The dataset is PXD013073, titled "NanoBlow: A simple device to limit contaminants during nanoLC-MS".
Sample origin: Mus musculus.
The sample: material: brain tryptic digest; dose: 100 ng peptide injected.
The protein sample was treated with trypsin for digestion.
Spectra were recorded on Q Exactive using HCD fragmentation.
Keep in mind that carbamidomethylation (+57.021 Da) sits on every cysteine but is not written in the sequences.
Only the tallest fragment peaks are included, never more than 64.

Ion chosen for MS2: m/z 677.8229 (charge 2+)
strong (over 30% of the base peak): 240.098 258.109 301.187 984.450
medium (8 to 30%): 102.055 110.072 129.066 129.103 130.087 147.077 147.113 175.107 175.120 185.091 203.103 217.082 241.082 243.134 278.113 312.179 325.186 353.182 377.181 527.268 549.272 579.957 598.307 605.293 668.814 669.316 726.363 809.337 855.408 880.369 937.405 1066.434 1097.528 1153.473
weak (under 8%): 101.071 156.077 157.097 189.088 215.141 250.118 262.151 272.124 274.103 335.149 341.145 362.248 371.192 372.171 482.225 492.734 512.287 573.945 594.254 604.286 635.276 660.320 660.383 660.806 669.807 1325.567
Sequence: EQLEEQASQHR (0.99)
Modifications: none
Formula: C54H87N19O22
Intensity explained: 46%
Backbone bonds with an ion: 8 of 10
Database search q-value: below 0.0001
Residues the ladder does not order: E1-Q2, S8-Q9
Fragment annotation:
b2: 258.109
y8: 984.450
b2-H2O: 240.098
y7: 855.408
y1: 175.120
prec-NH3++: 669.316
y9: 1097.528
y5: 598.307
y6: 726.363
b3-H2O: 353.182
y4: 527.268
prec-H2O++: 668.814
internal LE: 243.134
a1: 102.055
y2: 312.179
imm. H: 110.072
y9++: 549.272
b2-NH3: 241.082
y8++: 492.734
imm. Q: 101.071
b4-H2O: 482.225
b3: 371.192
internal LE-CO: 215.141